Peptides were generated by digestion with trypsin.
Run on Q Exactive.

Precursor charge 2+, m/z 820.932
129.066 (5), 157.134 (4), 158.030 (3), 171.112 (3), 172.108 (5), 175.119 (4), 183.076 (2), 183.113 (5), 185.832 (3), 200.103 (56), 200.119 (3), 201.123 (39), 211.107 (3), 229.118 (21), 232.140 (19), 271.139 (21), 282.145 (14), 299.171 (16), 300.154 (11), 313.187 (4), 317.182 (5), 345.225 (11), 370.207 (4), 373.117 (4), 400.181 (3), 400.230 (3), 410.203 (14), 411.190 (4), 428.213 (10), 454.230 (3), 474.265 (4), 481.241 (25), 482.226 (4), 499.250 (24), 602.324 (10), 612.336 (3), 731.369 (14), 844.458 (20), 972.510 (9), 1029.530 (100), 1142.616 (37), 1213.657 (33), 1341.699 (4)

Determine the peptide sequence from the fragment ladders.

The neutral mass is 1639.849 Da for the 2+ precursor at m/z 820.932.

y-ion series, C-terminus onward, starting at 19.018 (water plus a proton):
y1 175.119: +156.101 = R
y2 232.140: +57.021 = G
y3 345.225: +113.085 = L/I
y4 474.265: +129.040 = E
y5 602.324: +128.059 = Q
y6 731.369: +129.045 = E
y7 844.458: +113.089 = L/I
y8 972.510: +128.052 = Q
y9 1029.530: +57.020 = G
y10 1142.616: +113.086 = L/I
y11 1213.657: +71.041 = A
y12 1341.699: +128.042 = Q
Last y ion to MH+: 299.16 = a gap, perhaps L/I + W

With a proton (1.007) as the starting point, the b ladder from the N-terminus reads:
b2 229.118: +228.111 = a gap, perhaps D + L/I, or E + V, or M + P
b3 300.154: +71.036 = A
b4 428.213: +128.059 = Q
b5 499.250: +71.037 = A
b6 612.336: +113.086 = L/I

What the steps support is (228.111 Da)AQALGQLEQELGR; they leave the rest open. Mass does not tell L from I, so L stands for either.

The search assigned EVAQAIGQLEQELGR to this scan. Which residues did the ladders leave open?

228.111 Da is EV, whose residues add up to 228.111.
The peptide's calculated mass is 1639.853 Da.

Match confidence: very high
Fragment assignments: y(9)+ (1029.530), int AQ (200.103), a(2)+ (201.123), y(10)+ (1142.616), y(11)+ (1213.657), b(5)-H2O+ (481.241), b(5)+ (499.250), b(2)+ (229.118), int AQA (271.139), y(7)+ (844.458), y(2)+ (232.140), int VAQ (299.171), y(6)+ (731.369), b(4)-H2O+ (410.203), b(3)-H2O+ (282.145), b(3)+ (300.154), y(3)+ (345.225), y(5)+ (602.324), b(4)+ (428.213), y(8)+ (972.510), int AQ-CO (172.108), int QAI (313.187), y(1)+ (175.119), y(4)+ (474.265), y(12)+ (1341.699), int VAQA (370.207), b(4)-NH3+ (411.190), b(5)-NH3+ (482.226), b(6)+ (612.336), b(2)-H2O+ (211.107), int VA (171.112)